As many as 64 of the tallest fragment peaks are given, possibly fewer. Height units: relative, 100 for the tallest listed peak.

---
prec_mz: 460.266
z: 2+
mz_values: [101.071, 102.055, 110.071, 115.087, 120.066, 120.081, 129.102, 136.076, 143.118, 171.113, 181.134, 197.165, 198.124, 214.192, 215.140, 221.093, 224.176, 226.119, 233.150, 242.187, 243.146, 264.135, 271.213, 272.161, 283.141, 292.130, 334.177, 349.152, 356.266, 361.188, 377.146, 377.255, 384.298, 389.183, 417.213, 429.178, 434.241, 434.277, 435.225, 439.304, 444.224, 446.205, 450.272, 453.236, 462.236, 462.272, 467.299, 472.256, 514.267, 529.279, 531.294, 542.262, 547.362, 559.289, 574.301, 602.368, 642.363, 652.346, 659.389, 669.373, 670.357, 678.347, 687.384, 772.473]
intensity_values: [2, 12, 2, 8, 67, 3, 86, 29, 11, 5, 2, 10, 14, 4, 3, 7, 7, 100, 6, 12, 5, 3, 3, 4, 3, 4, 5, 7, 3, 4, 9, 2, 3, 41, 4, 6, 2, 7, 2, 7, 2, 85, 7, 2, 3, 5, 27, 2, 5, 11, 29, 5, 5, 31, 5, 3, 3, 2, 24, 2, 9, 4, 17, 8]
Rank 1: KIPQYGIT (confidence 0.99)
Calculated monoisotopic mass: 918.5175 Da
Matched intensity: 52%
Taxon: Caenorhabditis elegans
Peptide ends: one end was not made by the enzyme
Order taken from the database: K1-I2, P3-Q4, Y5-G6
Assignments: internal PQYG at 446.205; y1 at 120.066; internal PQY at 389.183; internal PQYGI at 559.289; imm Y at 136.076; b4 at 467.299; a6 at 659.389; b6 at 687.384; y1-18 at 102.055; b2 at 242.187; b6-17 at 670.357; b4-17 at 450.272; a4 at 439.304; internal QYG at 349.152; b2-18 at 224.176; y2 at 233.150; internal YGI at 334.177; a2 at 214.192; y6 at 678.347; y3-18 at 272.161; internal QYGI at 462.236; y2-18 at 215.140; y4-18 at 435.225; b6-18 at 669.373; imm Q at 101.071; y4 at 453.236

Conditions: The material is from Caenorhabditis elegans. Recorded for this sample: strain: syp-4::ha(ie29); gfp::cosa-1(meIs8); genotype: HA-tagged SYP-4, GFP-tagged COSA-1; material: meiotic nuclei from germline; time: young adult (48 hours after L1); medium: peptone-enriched nematode growth medium with E. coli OP50; treatment: bait: anti-HA antibody (SYP-4::HA); extract: anti-HA immunoprecipitation, in-gel digestion. Proteins were cut into peptides with chymotrypsin.